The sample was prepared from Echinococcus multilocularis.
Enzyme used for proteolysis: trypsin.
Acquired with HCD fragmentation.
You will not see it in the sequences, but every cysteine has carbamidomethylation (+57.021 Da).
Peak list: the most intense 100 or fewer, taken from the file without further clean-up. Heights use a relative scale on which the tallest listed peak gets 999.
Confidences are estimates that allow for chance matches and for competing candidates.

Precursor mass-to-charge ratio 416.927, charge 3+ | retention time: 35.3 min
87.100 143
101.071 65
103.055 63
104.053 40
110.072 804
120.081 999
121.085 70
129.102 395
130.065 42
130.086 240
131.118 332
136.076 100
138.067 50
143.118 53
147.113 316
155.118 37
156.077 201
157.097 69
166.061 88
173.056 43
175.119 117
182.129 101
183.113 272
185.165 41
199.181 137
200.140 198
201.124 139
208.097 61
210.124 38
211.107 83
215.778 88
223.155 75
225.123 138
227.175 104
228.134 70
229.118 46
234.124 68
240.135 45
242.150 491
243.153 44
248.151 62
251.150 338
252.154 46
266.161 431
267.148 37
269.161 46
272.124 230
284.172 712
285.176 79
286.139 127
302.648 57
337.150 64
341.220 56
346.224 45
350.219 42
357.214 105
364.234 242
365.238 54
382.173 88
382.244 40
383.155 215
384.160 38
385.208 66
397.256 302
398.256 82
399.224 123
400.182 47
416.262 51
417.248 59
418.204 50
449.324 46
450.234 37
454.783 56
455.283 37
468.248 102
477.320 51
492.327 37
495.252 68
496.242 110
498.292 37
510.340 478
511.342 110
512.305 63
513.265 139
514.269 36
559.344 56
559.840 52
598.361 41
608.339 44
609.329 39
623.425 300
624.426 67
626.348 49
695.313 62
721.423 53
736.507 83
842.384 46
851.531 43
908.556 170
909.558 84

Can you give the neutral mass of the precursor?
1247.759 Da, calculated as (m/z − 1.00728) × 3.

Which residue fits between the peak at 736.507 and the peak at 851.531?
The two peaks differ by 115.024; this matches aspartate (D), residue mass 115.027.

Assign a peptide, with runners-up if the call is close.
IQVGDIILLHK
Probability correct: 98%

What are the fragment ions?
imm Q (101.071); imm H (110.072); y1-H2O (129.102); y1-NH3 (130.086); y1 (147.113); b2-NH3 (225.123); b2 (242.150); b2+i (243.153); y2-H2O (266.161); y2-NH3 (267.148); internal VGD (272.124); y2 (284.172); y2+i (285.176); internal GDI (286.139); b3 (341.220); internal LLH (364.234); internal LLH+i (365.238); internal VGDI (385.208); y3 (397.256); y3+i (398.256); internal GDII (399.224); internal QVGD (400.182); y8²⁺ (454.783); internal DIIL (455.283); internal ILLH (477.320); y4-H2O (492.327); b5-H2O (495.252); b5-NH3 (496.242); y4 (510.340); y4+i (511.342); b5 (513.265); b5+i (514.269); y10-H2O²⁺ (559.344); b6-H2O (608.339); b6-NH3 (609.329); y5 (623.425); y5+i (624.426); b6 (626.348); b7-H2O (721.423); y6 (736.507); y7 (851.531); y8 (908.556); y8+i (909.558)